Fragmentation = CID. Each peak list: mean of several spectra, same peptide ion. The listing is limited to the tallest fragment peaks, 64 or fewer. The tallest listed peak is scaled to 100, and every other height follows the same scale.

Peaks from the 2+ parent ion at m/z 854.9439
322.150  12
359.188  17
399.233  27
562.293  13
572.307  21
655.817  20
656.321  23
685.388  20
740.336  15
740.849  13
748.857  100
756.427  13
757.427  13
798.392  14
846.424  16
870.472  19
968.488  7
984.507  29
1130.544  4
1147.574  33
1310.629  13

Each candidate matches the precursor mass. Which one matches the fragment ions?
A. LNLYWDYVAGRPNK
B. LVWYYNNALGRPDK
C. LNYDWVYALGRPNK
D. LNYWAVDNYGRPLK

B fits best. b and y ions matched in the spectrum: 2 for A, 13 for B, 1 for C and 1 for D.

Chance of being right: 99%
Identified fragments:
y3: 359.188
b3: 399.233
b4: 562.293
y5: 572.307
y11++: 655.817
y11++ 13C: 656.321
y6: 685.388
y12-NH3++: 740.336
y12-NH3++ 13C: 740.849
y12++: 748.857
y7: 756.427
y13++: 798.392
precursor-NH3++: 846.424
y8: 870.472
y9: 984.507
y10-NH3: 1130.544
y10: 1147.574
y11: 1310.629